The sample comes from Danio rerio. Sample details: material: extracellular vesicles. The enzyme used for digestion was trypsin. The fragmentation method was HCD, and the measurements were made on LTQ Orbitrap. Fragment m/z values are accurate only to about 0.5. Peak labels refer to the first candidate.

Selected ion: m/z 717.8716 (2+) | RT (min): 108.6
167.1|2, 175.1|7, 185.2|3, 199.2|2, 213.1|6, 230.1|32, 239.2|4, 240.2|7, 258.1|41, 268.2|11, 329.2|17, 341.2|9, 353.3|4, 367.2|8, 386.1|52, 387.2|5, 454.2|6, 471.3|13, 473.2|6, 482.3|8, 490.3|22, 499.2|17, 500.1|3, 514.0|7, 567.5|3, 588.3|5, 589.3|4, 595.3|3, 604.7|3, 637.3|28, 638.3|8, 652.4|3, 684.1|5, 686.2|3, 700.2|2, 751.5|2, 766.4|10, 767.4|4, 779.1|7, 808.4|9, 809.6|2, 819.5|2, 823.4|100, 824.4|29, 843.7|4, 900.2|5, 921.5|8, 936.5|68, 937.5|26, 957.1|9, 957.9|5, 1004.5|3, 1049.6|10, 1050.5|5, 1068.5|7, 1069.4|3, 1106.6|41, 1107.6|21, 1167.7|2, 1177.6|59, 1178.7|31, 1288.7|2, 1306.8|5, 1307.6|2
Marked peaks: y1 = 175.1 | y4 = 490.3 | y5 = 637.3 | y6 = 766.4 | y7 = 823.4 | y8 = 936.5 | y9 = 1049.6 | y10 = 1106.6 | y11 = 1177.6 | y12 = 1306.8 | b2 = 258.1 | b3 = 329.2 | b4 = 386.1 | b5 = 499.2 | y4-NH3 = 473.2 | y12-H2O = 1288.7 | b2-H2O = 240.2 | a2 = 230.1 | a5 = 471.3 | b4 13C = 387.2 | b5 13C = 500.1 | y5 13C = 638.3 | y6 13C = 767.4 | y7 13C = 824.4 | y8 13C = 937.5 | y9 13C = 1050.5 | y10 13C = 1107.6 | y11 13C = 1178.7
Proposed sequence: (cam)-AEAGLLGEFPAFR
Estimated confidence: likely, 65%
Lower-ranked matches: AE(cam)AGLLGEFPAFR (long shot, 15%)
Precursor neutral mass: 1433.729 Da